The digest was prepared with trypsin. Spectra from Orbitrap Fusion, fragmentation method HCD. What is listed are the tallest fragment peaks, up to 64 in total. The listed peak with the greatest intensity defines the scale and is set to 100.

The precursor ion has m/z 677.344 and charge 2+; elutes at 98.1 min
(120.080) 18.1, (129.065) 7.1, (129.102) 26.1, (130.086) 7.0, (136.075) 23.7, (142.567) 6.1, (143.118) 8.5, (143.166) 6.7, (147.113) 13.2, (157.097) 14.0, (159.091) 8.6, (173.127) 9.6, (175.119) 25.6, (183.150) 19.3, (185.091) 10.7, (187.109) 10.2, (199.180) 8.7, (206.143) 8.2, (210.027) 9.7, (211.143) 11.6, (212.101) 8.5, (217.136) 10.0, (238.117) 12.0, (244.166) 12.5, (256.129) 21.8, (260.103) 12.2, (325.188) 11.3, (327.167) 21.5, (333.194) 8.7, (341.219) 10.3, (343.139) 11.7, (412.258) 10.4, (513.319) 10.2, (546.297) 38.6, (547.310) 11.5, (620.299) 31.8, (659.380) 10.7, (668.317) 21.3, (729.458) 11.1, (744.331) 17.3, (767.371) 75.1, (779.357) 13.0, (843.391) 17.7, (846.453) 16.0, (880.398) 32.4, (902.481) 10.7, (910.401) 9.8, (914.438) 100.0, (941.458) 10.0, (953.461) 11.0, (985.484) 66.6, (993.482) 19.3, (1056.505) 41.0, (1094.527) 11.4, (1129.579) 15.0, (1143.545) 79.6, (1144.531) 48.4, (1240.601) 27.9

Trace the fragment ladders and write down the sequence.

The uncharged mass of the precursor at m/z 677.344 (2+) is 1352.673 Da.

y series, read from the C-terminus, starting from water plus a proton (19.018):
y1 175.119: +156.101 = R
y ion 620.299: +445.180 = an unresolved gap
y ion 767.371: +147.072 = F
y ion 914.438: +147.067 = F
y ion 985.484: +71.046 = A
y ion 1056.505: +71.021 = A
y ion 1143.545: +87.040 = S
y ion 1240.601: +97.056 = P
Subtract the last y ion from the whole peptide (MH+): 113.08 = L/I

What the steps support is LPSAAFF<gap 445.180>R; they leave the rest open. Leu and Ile weigh the same, so both are written L.

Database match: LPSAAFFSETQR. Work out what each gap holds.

The gap of 445.180 is SETQ, calculated 445.181.
The whole peptide comes to 1352.672 Da, against 1352.673 measured.

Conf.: very high
Ion assignments: 120.080 [imm. F], 157.097 [int. PS-CO], 175.119 [y1], 183.150 [a2], 185.091 [int. PS], 211.143 [b2], 238.117 [int. PSA-H2O], 256.129 [int. PSA], 327.167 [int. PSAA], 620.299 [y5], 767.371 [y6], 914.438 [y7], 985.484 [y8], 1056.505 [y9], 1143.545 [y10], 1240.601 [y11]